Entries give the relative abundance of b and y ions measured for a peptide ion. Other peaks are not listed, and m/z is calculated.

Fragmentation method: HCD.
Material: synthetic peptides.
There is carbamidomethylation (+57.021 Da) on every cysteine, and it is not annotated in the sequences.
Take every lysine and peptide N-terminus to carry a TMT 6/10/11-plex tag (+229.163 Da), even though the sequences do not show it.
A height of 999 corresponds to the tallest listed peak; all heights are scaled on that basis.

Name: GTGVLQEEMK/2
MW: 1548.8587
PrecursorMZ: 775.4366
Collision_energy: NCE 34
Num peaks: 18
287.1917 240 b1
376.2757 969 y1
388.2393 350 b2
445.2608 420 b3
507.3162 779 y2
544.3292 999 b4
636.3588 579 y3
657.4133 729 b5
765.4014 579 y4
785.4719 759 b6
893.4600 689 y5
914.5145 659 b7
1006.5441 889 y6
1043.5570 739 b8
1105.6124 80 y7
1162.6339 400 y8
1174.5975 290 b9
1263.6816 210 y9

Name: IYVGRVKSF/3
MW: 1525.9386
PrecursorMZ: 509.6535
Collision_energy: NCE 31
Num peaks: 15
166.0863 180 y1
253.1183 290 y2
343.2543 410 b1
409.7579 490 b5 2+
433.2765 40 y5 2+
459.2921 40 b6 2+
461.7872 90 y6 2+
506.3176 859 b2
511.3214 140 y7 2+
592.8531 999 y8 2+
605.3860 519 b3
610.3762 529 y3
662.4075 210 b4
709.4446 420 y4
1184.6989 30 y8

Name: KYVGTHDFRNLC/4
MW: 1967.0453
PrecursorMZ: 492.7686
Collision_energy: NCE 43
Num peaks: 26
179.0485 569 y1
292.1326 50 y2
294.2177 320 b1 2+
375.7494 639 b2 2+
382.2342 70 b6 3+
406.1755 10 y3
420.5765 280 b7 3+
425.2836 490 b3 2+
453.7943 999 b4 2+
469.5993 30 b8 3+
481.2191 60 y7 2+
504.3181 629 b5 2+
521.6330 100 b9 3+
559.6473 70 b10 3+
562.2766 90 y4
572.8476 40 b6 2+
587.4281 40 b1
630.3611 260 b7 2+
703.8953 40 b8 2+
709.3450 440 y5
750.4915 50 b2
824.3719 310 y6
906.5813 30 b4
961.4308 30 y7
1007.6290 20 b5
1119.5000 20 y9

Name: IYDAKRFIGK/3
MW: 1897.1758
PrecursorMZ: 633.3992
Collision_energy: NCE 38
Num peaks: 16
343.2543 310 b1
376.2757 340 y1
425.2790 40 y5 2+
433.2972 170 y2
506.3176 70 b2
525.3234 50 b5 2+
546.3813 130 y3
603.3740 120 b6 2+
621.3445 629 b3
639.4265 999 y7 2+
676.9082 40 b7 2+
693.4497 170 y4
696.9400 70 y8 2+
733.4502 40 b8 2+
761.9609 30 b9 2+
778.4717 230 y9 2+

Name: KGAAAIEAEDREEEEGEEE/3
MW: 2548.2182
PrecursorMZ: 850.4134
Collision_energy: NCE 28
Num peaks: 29
148.0604 285 y1
277.1030 392 y2
294.2177 71 b1 2+
358.2470 178 b3 2+
393.7655 321 b4 2+
406.1456 36 y3
429.2841 642 b5 2+
463.1671 143 y4
485.8261 785 b6 2+
550.3474 785 b7 2+
585.8660 321 b8 2+
592.2097 107 y5
650.3873 357 b9 2+
707.9008 535 b10 2+
721.2523 71 y6
785.9513 143 b11 2+
857.5609 71 b5
914.9939 357 b13 2+
970.6450 36 b6
979.5152 500 b14 2+
1044.0365 607 b15 2+
1072.5472 285 b16 2+
1135.4386 178 y9
1137.0685 999 b17 2+
1201.5898 392 b18 2+
1250.4655 107 y10
1379.5081 36 y11
1450.5452 107 y12
1579.5878 107 y13

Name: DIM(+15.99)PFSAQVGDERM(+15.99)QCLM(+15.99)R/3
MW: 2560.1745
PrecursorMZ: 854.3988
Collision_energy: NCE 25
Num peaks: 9
175.1190 77 y1
345.1971 154 b1
458.2812 77 b2
513.7357 154 y7 2+
578.2570 999 y8 2+
605.3166 154 b3
846.4167 77 b13 2+
978.9399 154 y16 2+
1406.6824 307 b11

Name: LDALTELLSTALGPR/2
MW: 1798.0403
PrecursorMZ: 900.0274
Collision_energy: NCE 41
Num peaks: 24
175.1190 90 y1
272.1717 80 y2
329.1932 120 y3
343.2543 260 b1
442.2773 110 y4
458.2812 999 b2
513.3143 100 y5
529.3184 480 b3
642.4024 330 b4
701.3940 140 y7
743.4501 160 b5
814.4781 110 y8
872.4927 599 b6
927.5622 240 y9
985.5767 360 b7
1056.6047 150 y10
1098.6608 140 b8
1157.6525 330 y11
1185.6929 60 b9
1270.7366 170 y12
1341.7737 470 y13
1357.7776 10 b11
1456.8005 270 y14
1470.8617 20 b12

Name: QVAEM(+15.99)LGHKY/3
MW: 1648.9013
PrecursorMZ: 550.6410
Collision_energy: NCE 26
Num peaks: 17
338.7026 669 y3 2+
358.2288 90 b1
367.2133 380 y4 2+
423.7554 120 y5 2+
457.2972 210 b2
497.2731 120 y6 2+
528.3343 310 b3
539.3391 999 y2
556.2920 360 b8 2+
646.8472 110 y9 2+
657.3769 789 b4
676.3979 529 y3
733.4194 729 y4
804.4123 529 b5
846.5035 180 y5
917.4964 210 b6
974.5178 350 b7

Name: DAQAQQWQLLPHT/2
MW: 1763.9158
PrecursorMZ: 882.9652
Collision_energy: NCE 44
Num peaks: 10
257.1244 629 y2
345.1971 450 b1
354.1772 180 y3
416.2343 420 b2
544.2928 999 b3
615.3300 559 b4
743.3885 519 b5
871.4471 470 b6
1057.5264 80 b7
1185.5850 40 b8

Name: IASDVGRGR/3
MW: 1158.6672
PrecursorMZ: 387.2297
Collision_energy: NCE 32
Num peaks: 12
175.1190 380 y1
223.1351 20 y4 2+
232.1404 50 y2
272.6693 999 y5 2+
343.2543 80 b1
409.2174 90 y8 2+
414.2914 70 b2
445.2630 40 y4
464.7743 20 b7 2+
501.3234 60 b3
616.3503 679 b4
817.4275 30 y8

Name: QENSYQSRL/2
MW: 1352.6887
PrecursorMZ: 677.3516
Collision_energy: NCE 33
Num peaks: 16
132.1019 30 y1
288.2030 40 y2
358.2288 430 b1
375.2350 100 y3
487.2714 410 b2
503.2936 70 y4
601.3143 240 b3
611.8043 999 b8 2+
666.3569 100 y5
688.3463 490 b4
753.3890 120 y6
851.4097 430 b5
867.4319 300 y7
979.4683 340 b6
996.4745 340 y8
1066.5002 100 b7

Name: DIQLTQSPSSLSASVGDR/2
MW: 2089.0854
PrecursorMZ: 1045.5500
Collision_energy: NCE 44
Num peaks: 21
175.1190 280 y1
290.1459 20 y2
345.1971 999 b1
347.1674 40 y3
446.2358 40 y4
458.2812 300 b2
533.2678 30 y5
586.3398 460 b3
604.3049 40 y6
691.3369 40 y7
699.4238 130 b4
800.4716 70 b5
804.4210 20 y8
891.4531 20 y9
928.5301 40 b6
978.4850 10 y10
1015.5621 30 b7
1075.5378 50 y11
1162.5698 30 y12
1391.6761 20 y14
1504.7601 10 y15

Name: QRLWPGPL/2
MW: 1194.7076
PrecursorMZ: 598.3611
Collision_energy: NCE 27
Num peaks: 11
229.1547 599 y2
286.1761 70 y3
383.2289 999 y4
407.2503 370 b4 2+
455.7767 220 b5 2+
484.2874 350 b6 2+
532.8138 220 b7 2+
569.3082 140 y5
627.4139 100 b3
813.4933 539 b4
967.5675 170 b6